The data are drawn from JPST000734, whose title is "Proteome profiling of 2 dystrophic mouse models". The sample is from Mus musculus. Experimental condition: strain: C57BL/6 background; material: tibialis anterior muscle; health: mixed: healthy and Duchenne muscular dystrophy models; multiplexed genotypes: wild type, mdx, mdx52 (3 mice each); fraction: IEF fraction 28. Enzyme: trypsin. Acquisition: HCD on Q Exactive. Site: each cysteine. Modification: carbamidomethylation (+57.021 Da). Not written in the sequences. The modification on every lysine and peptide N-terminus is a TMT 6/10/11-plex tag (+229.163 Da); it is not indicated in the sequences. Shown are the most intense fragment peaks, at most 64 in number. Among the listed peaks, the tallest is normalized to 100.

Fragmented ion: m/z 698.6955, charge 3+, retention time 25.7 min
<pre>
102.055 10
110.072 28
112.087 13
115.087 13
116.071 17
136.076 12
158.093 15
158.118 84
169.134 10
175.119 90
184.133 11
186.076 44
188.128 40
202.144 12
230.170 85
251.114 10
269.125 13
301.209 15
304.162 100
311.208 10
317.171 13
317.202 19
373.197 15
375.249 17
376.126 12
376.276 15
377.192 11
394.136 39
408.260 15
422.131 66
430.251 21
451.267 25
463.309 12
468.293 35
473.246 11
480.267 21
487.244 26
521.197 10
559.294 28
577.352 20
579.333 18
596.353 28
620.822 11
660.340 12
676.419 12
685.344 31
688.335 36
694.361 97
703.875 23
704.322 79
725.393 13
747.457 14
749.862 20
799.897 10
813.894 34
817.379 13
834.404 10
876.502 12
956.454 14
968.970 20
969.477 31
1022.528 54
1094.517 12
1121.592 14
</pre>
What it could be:
1. AEEEERVPAEEQPPVR (prob. 99%)
Elemental formula: C86[13C]4H145N24[15N]O32 | Mass error: +2.6 ppm | Share of listed intensity explained: 41% | Backbone bonds with an ion: 12 of 15 | Measured neutral mass: 2093.065 Da | Order not shown by the fragments: P8-A9, P13-V15
Peak labels: [(102.055, "imm. E"), (112.087, "imm. R-NH3"), (158.093, "y1-NH3"), (175.119, "y1"), (230.170, "tag ion"), (301.209, "b1"), (430.251, "b2"), (451.267, "y4-NH3"), (468.293, "y4"), (487.244, "b6++"), (559.294, "b3"), (579.333, "y5-NH3"), (596.353, "y5"), (620.822, "b9++"), (660.340, "a4"), (685.344, "b10++"), (688.335, "b4"), (703.875, "y12++"), (725.393, "y6"), (749.862, "b11++"), (813.894, "b12++"), (817.379, "b5"), (956.454, "b6-NH3"), (1022.528, "y9"), (1121.592, "y10")]